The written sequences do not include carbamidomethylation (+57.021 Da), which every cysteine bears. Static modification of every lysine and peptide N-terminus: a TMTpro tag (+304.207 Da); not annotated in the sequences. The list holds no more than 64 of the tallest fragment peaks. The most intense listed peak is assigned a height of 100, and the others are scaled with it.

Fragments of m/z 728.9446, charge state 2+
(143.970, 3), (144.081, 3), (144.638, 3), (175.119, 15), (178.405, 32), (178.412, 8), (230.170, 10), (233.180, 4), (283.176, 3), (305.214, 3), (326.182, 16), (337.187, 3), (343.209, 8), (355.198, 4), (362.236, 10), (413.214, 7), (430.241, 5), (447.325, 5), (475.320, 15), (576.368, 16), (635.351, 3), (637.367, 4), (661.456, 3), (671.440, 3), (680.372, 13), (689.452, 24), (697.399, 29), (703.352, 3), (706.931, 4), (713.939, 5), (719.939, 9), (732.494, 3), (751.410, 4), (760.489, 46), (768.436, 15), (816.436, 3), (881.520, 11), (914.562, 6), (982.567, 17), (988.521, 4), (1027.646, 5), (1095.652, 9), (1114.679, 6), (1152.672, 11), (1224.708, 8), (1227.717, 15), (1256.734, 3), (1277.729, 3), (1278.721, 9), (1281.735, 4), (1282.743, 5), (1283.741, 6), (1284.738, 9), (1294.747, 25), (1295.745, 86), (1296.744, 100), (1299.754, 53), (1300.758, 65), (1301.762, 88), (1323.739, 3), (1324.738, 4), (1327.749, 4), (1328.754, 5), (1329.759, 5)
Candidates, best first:
1. GLTLAPGLSPAR (0.99)
Source protein: Interferon regulatory factor 2-binding protein 1 (IRF2BP1, Q8IU81) | Residues: 178-189 | Taxon: Homo sapiens | Neutral mass: 1455.875 Da | Stretches of unproven order: P6-G7, P10-A11
Peak assignments: 760.489: b5; 697.399: y7; 689.452: b4; 982.567: y10; 326.182: y3-NH3; 576.368: b3; 475.320: b2; 768.436: y8; 175.119: y1; 680.372: y7-NH3; 881.520: y9; 362.236: b1; 1095.652: y11; 719.939: precursor-H2O²⁺; 343.209: y3; 413.214: y4-NH3; 914.562: b7; 1114.679: b9; 1027.646: b8; 430.241: y4; 447.325: a2; 751.410: y8-NH3; 355.198: internal PGLS; 305.214: tag ion; 661.456: a4; 671.440: b4-H2O; 732.494: a5

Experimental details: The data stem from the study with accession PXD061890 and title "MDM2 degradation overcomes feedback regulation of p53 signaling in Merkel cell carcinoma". Source species: Homo sapiens. The protease here was trypsin. The measurements used Orbitrap Fusion Lumos as the mass spectrometer and HCD for fragmentation.